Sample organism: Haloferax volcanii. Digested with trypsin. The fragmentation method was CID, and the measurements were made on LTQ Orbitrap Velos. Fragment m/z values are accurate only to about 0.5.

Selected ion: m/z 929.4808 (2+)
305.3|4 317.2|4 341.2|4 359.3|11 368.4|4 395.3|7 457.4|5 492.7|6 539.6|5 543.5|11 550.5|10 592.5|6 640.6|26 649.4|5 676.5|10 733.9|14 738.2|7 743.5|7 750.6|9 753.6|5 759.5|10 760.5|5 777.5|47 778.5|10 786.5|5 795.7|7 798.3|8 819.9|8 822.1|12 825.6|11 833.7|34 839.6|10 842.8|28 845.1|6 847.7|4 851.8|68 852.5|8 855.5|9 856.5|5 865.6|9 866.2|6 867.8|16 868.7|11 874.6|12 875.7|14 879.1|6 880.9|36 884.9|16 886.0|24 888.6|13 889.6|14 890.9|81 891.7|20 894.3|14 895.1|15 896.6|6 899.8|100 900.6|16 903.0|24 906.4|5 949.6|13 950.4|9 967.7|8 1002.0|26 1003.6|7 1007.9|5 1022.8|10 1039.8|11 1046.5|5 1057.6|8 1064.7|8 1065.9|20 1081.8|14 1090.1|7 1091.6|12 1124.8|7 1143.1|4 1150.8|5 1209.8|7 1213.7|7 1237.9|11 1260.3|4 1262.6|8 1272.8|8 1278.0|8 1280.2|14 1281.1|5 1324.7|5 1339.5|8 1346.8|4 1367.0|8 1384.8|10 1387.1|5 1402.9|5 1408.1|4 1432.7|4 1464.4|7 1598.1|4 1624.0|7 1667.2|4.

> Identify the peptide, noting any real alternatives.
RIPTVWRGDSESDLAR 99%

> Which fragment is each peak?
y3 = 359.3, y4-NH3 = 457.4, a5 = 539.6, y5-H2O = 543.5, b5-NH3 = 550.5, b13(2+) = 750.6, b6 = 753.6, y7-H2O = 759.5, y7 = 777.5, y7 M+1 = 778.5, b15-H2O(2+) = 833.7, b15(2+) or y15-H2O(2+) = 842.8, y15(2+) = 851.8, y8-H2O = 874.6, y9 = 949.6, b9-NH3 = 1064.7, b9 = 1081.8, b10-H2O = 1150.8, b12 = 1384.8

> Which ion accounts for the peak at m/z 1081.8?
The identity of the m/z 1081.8 peak is b9: the first 9 residues (RIPTVWRGD), charge 1+.